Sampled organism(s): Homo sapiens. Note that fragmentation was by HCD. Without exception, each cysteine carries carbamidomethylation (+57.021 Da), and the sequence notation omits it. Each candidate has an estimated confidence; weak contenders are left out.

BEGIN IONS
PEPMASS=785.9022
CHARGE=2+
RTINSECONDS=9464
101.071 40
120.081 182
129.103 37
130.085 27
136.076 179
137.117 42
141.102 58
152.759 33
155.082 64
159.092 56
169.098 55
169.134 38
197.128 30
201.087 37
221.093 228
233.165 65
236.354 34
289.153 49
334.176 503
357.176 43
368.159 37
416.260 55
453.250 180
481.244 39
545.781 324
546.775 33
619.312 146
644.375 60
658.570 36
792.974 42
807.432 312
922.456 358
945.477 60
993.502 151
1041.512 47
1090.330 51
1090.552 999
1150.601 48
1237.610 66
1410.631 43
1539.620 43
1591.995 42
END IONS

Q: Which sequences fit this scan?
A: {"YGLFPAN(deam)YVELRQ": "almost certain"}

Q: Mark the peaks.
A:
416.260,y3 +LRQ
644.375,y5 +VE
807.432,y6 +Y
922.456,y7 +N(deam)
993.502,y8 +A
1090.552,y9 +P
545.781,y9 2+
1237.610,y10 +F
619.312,y10 2+
221.093,b2 +YG
334.176,b3 +L
481.244,b4 +F
453.250,a4
141.102,int(PA-CO)
169.098,int(PA)
101.071,Q immonium
120.081,F immonium
136.076,Y immonium